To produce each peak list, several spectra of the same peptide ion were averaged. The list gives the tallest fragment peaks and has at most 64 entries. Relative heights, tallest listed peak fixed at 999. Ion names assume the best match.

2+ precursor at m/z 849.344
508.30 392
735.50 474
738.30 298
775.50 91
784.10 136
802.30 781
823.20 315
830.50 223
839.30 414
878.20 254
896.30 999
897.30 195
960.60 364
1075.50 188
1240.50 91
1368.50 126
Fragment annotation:
m/z 508.30: y4
m/z 738.30: y6 +DD
m/z 839.30: y7 +T
m/z 896.30: y8 +G
m/z 1368.50: y12
m/z 735.50: y13++ +T
m/z 802.30: b7
m/z 960.60: b9 +GT
m/z 1075.50: b10 +D
m/z 897.30: y8 M+1
What it could be:
* DITEEDVGTDDSC[Carbamidomethyl]NK	0.99
Formula: C65H104N18O33S
Source protein: Uncharacterized RING finger protein C2F3.16 (SPAC2F3.16, O14099)
Protein positions: 34-48

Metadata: In terms of species, the sample is from Schizosaccharomyces pombe. Fragmentation mode: CID. Expect fragment mass errors of up to 0.5 m/z.